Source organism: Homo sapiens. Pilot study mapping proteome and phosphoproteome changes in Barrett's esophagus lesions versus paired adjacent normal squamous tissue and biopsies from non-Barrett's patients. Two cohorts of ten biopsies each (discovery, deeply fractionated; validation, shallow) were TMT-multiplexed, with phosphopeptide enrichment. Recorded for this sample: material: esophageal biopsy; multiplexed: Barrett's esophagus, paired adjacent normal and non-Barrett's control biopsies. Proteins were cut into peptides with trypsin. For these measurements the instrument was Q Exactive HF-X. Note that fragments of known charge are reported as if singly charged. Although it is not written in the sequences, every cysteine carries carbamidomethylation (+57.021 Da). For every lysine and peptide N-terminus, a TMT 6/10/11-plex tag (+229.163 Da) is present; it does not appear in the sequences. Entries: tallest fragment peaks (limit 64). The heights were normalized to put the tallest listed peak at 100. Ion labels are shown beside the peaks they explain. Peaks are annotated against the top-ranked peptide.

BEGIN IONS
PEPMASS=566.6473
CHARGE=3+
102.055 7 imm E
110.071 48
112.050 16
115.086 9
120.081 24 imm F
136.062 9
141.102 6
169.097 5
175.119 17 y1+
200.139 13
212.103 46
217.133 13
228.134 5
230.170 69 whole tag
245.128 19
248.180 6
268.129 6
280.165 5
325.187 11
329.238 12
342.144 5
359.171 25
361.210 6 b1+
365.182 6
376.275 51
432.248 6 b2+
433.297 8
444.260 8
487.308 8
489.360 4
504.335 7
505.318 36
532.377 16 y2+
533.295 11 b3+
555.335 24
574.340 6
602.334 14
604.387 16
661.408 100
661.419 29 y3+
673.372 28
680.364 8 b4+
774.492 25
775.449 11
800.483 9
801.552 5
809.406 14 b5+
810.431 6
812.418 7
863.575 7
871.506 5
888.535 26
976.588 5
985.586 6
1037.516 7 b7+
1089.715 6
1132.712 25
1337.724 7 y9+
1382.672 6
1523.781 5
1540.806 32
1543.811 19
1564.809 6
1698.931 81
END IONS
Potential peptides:
  MATFEIDEKR, probability 90%
Modified residues: only the fixed ones; Elemental formula: C69[13C]8H126N16[15N]2O22S; Explained intensity: 20%; Protein match: Insulin-degrading enzyme (IDE, P14735); Taxon: Homo sapiens; Neutral mass: 1696.920 Da; Order not fixed by the main ion series: I6-D7